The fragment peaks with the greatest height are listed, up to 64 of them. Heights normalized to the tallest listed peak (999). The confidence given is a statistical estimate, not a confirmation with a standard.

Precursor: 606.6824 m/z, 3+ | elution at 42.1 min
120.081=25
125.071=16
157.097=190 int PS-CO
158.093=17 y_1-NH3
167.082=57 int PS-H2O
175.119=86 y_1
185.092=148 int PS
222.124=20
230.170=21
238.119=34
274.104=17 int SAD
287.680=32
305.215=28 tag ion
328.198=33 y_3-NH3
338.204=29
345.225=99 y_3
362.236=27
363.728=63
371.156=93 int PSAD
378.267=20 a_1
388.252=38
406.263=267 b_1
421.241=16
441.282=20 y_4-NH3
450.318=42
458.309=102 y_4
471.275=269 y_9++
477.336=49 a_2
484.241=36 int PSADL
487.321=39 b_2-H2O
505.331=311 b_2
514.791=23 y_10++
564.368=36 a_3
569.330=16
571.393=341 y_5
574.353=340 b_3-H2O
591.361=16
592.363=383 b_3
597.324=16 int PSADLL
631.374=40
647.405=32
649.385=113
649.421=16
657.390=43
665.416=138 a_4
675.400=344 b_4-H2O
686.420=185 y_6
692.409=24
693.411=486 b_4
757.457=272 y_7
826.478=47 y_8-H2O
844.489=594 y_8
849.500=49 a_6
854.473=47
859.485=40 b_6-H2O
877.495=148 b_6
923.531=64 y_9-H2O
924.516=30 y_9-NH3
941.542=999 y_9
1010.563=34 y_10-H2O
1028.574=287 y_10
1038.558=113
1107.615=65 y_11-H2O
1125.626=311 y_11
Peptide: (tmtpro)-TVSTPSPSADLLGLR (prob. 0.99)
PTMs: a TMTpro tag on the N-terminus; Error: +1.9 ppm; Share of listed intensity explained: 90%; Bonds covered: 13 of 14; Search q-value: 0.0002; Peptide ends: one end was not made by the enzyme

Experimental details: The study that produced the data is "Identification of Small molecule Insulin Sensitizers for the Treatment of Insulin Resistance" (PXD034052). The sample comes from Mus musculus. Conditions of this sample: multiplex: pooled TMTpro-16plex channels of mixed experimental conditions. Protein cleavage by trypsin. Acquisition details: instrument Orbitrap Eclipse, fragmentation HCD.